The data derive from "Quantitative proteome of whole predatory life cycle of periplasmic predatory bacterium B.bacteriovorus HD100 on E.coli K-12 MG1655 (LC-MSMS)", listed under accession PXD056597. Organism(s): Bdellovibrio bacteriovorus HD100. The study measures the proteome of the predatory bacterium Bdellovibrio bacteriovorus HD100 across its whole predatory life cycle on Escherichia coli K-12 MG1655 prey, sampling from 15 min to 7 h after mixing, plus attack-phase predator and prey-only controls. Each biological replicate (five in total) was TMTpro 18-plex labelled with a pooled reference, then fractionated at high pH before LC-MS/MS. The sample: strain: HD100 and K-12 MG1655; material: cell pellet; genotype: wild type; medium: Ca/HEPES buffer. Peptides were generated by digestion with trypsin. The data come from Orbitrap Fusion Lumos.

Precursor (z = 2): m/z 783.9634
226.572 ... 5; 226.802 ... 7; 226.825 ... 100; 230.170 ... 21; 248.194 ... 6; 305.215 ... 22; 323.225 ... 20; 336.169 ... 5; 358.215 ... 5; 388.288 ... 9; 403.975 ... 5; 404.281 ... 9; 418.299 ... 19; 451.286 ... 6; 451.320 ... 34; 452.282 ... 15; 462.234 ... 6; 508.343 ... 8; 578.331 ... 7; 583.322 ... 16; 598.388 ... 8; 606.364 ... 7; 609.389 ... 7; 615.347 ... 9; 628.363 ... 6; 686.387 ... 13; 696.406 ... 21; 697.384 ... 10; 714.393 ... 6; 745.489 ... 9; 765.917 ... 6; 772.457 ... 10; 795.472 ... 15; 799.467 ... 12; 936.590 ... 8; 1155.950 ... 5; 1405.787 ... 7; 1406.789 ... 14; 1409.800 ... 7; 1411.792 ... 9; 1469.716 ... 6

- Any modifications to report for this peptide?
  Reportable modification: yes; a TMTpro tag on the N-terminus and a TMTpro tag on K8.

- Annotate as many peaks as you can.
  451.320 y(1) +K(tmtpro) | 508.343 y(2) +G | 609.389 y(3) +T | 772.457 y(4) +Y | 452.282 b(1) +(tmtpro)-F | 583.322 b(2) +M | 696.406 b(3) +L | 795.472 b(4) +V | 305.215 whole tag

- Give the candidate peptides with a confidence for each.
  (tmtpro)-FMLVYTGK(tmtpro)
Match probability: 99%

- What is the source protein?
  Galactokinase (lmbP, Q6MP39), residues 194 to 201.

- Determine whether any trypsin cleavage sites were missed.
  None were missed.